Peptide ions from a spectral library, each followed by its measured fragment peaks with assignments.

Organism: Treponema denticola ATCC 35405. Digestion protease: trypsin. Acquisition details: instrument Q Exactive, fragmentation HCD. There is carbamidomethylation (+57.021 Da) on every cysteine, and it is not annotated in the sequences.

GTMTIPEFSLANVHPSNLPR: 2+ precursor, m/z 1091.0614
126.06, 4 / 138.06, 13 / 159.08, 10 = b2 / 168.07, 4 / 175.12, 5 = y1 / 186.44, 5 / 186.55, 4 / 187.14, 6 /
199.11, 6 = PE-CO internal / 204.09, 5 / 205.10, 7 = TM-CO internal / 215.09, 27 = TM-H2O internal / 227.10, 19 = PE internal / 227.14, 5 / 233.10, 14 = TM internal / 242.11, 5 /
255.15, 6 = y2-NH3 / 272.11, 25 = b3-H2O / 272.17, 14 = y2 / 290.12, 8 = b3 / 316.13, 6 / 337.19, 7 / 340.17, 4 / 345.16, 6 /
346.14, 11 / 347.14, 5 / 355.14, 15 / 355.20, 9 / 363.17, 4 = a4 / 373.15, 73 = b4-H2O / 374.17, 14 / 385.26, 5 = y3 /
391.16, 35 = b4 / 412.22, 4 = PSNL internal / 441.22, 8 / 443.19, 6 / 458.24, 8 / 459.23, 5 / 461.20, 6 = PEFS internal / 468.23, 9 /
476.26, 4 / 486.24, 13 = b5-H2O / 546.29, 4 / 556.28, 4 / 586.33, 4 = y5 / 645.33, 5 = PEFSLA internal / 666.36, 5 = y6-NH3 / 683.38, 66 = y6 /
759.37, 5 / 820.44, 31 = y7 / 839.44, 9 = y15²⁺ / 858.44, 7 / 919.51, 10 = y8 / 967.50, 4 / 995.50, 10 = b19-NH3²⁺ / 1033.55, 16 = y9 /
1104.59, 19 = y10 / 1217.68, 8 = y11 / 1304.71, 15 = y12 / 1451.78, 11 = y13 / 1580.82, 5 = y14 / 1659.87, 5 = y15-H2O / 1660.85, 12 = y15-NH3 / 1677.88, 100 = y15
Probability correct: 0.99

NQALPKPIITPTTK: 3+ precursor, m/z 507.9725
120.08, 9 / 129.10, 100 = y1-H2O / 130.09, 18 = y1-NH3 / 132.08, 27 / 136.08, 23 / 147.11, 17 = y1 / 157.13, 7 / 171.11, 4 /
175.12, 12 / 181.06, 4 / 181.10, 5 / 183.15, 25 / 184.07, 5 / 186.12, 4 / 187.11, 5 / 199.11, 6 /
204.13, 12 / 209.06, 12 / 211.14, 17 / 226.08, 17 = b2-NH3 / 226.16, 55 / 230.15, 5 = y2-H2O / 235.07, 4 / 238.08, 12 /
243.11, 22 = b2 / 247.11, 6 / 248.16, 15 = y2 / 252.10, 5 / 254.15, 4 / 263.07, 4 / 265.12, 4 / 279.11, 8 /
280.09, 10 / 282.15, 7 / 297.12, 6 = b3-NH3 / 314.15, 9 = b3 / 324.23, 5 = PII internal / 339.24, 5 = LPK internal / 349.21, 8 = y3 / 359.19, 4 /
367.23, 4 / 408.30, 3 / 425.28, 7 = PIIT internal / 428.25, 11 = y4-H2O / 433.22, 4 / 435.77, 8 = y8²⁺ / 436.29, 5 = LPKP internal / 446.26, 50 = y4 /
529.30, 6 = y5-H2O / 543.33, 6 / 546.31, 4 / 547.31, 27 = y5 / 549.38, 4 = PKPII internal / 660.39, 17 = y6 / 682.38, 7 / 683.38, 9 /
710.37, 9 / 711.37, 14 / 722.35, 5 / 773.48, 7 = y7 / 781.45, 4 / 782.45, 8 / 852.53, 5 = y8-H2O / 870.53, 41 = y8
Probability correct: 0.99